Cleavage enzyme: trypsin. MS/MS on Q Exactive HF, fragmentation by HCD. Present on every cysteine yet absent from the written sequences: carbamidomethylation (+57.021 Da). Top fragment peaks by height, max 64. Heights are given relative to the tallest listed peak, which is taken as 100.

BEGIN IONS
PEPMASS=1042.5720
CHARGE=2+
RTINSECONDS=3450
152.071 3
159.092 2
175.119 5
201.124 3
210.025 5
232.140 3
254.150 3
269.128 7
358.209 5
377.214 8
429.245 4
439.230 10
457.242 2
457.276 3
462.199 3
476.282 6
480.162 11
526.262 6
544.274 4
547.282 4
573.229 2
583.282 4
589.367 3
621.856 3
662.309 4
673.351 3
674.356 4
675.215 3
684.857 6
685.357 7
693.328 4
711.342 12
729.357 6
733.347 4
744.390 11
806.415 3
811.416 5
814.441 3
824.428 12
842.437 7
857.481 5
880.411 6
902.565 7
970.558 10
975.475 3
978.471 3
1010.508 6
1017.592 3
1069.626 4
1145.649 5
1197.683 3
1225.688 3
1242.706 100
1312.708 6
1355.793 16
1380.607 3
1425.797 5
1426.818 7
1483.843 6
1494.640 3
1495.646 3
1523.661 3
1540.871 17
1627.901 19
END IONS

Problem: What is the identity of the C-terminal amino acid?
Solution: R (arginine).

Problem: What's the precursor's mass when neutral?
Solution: A neutral mass of 2083.129 Da follows from (m/z − 1.00728) × 2.

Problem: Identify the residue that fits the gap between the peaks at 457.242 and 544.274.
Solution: A gap of 87.032 fits serine (S), residue mass 87.032.

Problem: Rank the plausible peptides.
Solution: GAGTGLSGGALPGADSLLIVTTR
Match probability: 0.99

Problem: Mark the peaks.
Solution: 175.119 y(1) | 377.214 y(3) | 476.282 y(4) | 589.367 y(5) | 902.565 y(8) | 1017.592 y(9) | 1145.649 y(11) | 1242.706 y(12) | 621.856 y(12)^2 | 1355.793 y(13) | 1426.818 y(14) | 1483.843 y(15) | 1540.871 y(16) | 1627.901 y(17) | 457.242 b(6) | 544.274 b(7) | 729.357 b(10) | 842.437 b(11) | 1225.688 y(12)-17 | 269.128 b(4)-18 | 439.230 b(6)-18 | 526.262 b(7)-18 | 583.282 b(8)-18 | 711.342 b(10)-18 | 824.428 b(11)-18 | 429.245 a(6) | 814.441 a(11) | 201.124 int(LS)

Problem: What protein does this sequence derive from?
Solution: Glycolate oxidase subunit GlcD (glcD, Q55124), residues 78 to 100.

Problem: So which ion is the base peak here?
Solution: The m/z 1242.706 peak is y(12), meaning the last 12 residues (PGADSLLIVTTR), charge 1+.

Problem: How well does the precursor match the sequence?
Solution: That is an error of +1.0 ppm, since the calculated m/z is 1042.5709.

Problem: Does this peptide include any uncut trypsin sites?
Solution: Missed sites: 0.